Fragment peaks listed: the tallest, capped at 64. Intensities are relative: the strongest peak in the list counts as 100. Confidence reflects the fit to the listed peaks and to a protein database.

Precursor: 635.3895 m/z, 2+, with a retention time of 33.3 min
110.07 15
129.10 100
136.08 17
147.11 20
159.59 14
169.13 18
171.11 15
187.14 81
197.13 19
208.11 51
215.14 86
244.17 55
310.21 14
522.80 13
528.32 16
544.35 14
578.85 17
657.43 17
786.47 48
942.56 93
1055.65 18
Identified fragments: y1-H2O (129.10); y1 (147.11); int IG (171.11); a2 (187.14); b2-H2O (197.13); b2 (215.14); y2 (244.17); b3-H2O (310.21); y10++ (528.32); y5 (544.35); y11++ (578.85); y6 (657.43); y7 (786.47); y9 (942.56); y10 (1055.65)
Likeliest peptide: LTIGVELTAKPK
Confidence: 90%
From protein: Pleiotropic ABC efflux transporter of multiple drugs (PDR5, P33302); Location: 1018-1029; Species: Saccharomyces cerevisiae; Measured neutral mass: 1268.764 Da; Order not fixed by the main ion series: G4-V5, T8-K10

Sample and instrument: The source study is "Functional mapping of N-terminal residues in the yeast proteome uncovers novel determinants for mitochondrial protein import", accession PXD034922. The sample comes from Saccharomyces cerevisiae. Sample conditions: strain: BY4741; material: cells; genotype: ARD1-protein A tagged; treatment: bait Ard1p (NatA); extract: IgG affinity purification of translating ribosomes (sel-TRAP). The proteins had been digested by trypsin. Measured on Q Exactive (HCD).